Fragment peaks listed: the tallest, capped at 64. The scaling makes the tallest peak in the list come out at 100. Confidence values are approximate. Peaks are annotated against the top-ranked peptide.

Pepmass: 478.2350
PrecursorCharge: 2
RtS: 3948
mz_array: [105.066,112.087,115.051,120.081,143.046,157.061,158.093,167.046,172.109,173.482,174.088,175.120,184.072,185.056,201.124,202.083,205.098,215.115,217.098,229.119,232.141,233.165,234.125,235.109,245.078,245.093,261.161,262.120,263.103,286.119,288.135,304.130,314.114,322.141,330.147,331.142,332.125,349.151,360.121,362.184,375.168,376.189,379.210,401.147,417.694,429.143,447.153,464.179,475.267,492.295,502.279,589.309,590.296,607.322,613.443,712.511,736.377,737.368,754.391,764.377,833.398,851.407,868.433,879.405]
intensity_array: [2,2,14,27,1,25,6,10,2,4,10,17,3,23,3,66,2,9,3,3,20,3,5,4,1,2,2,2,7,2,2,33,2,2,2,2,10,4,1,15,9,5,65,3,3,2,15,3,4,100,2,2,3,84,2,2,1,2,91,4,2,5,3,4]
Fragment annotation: 175.120 (y1); 232.141 (y2); 379.210 (y3); 492.295 (y4); 607.322 (y5); 754.391 (y6); 868.433 (y7); 202.083 (b2); 349.151 (b3); 464.179 (b4); 158.093 (y1-17); 215.115 (y2-17); 362.184 (y3-17); 475.267 (y4-17); 589.309 (y5-18); 590.296 (y5-17); 736.377 (y6-18); 737.368 (y6-17); 851.407 (y7-17); 184.072 (b2-18); 185.056 (b2-17); 331.142 (b3-18); 332.125 (b3-17); 447.153 (b4-17); 174.088 (a2); 201.124 (internal DI-28); 205.098 (internal FG); 229.119 (internal DI); 233.165 (internal IF-28); 234.125 (internal NF-28); 235.109 (internal FD-28); 261.161 (internal IF); 262.120 (internal NF); 263.103 (internal FD); 376.189 (internal FDI); 112.087 (immonium R-17); 120.081 (immonium F)
Proposed sequence: SNFDIFGR 0.99
Mods: none
Elemental formula: C43H62N12O13
Share of listed intensity explained: 82%
Bonds covered: 7 of 7
Residues the ladder does not order: none

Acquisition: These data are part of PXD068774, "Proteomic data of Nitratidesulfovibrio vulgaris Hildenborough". The sample originates from Nitratidesulfovibrio vulgaris str. Hildenborough. Cell pellets freeze-thaw lysed, deoxycholate, DTT/IAA, in-solution trypsin digestion, BSA spike, C18 ziptip desalting; nanoLC C18 120-min gradient, Orbitrap Fusion positive mode, CID MS2 in ion trap, label-free. The sample: strain: Hildenborough DSM 644; material: whole cell pellet; treatment: no sulfamethoxazole; dose: 0 µM; medium: hydrogen, acetate, sulfate; time: day 31, late stationary phase; extract: tryptic digest of crude extract. The digestion used trypsin. Instrument and fragmentation method: Orbitrap Fusion, HCD.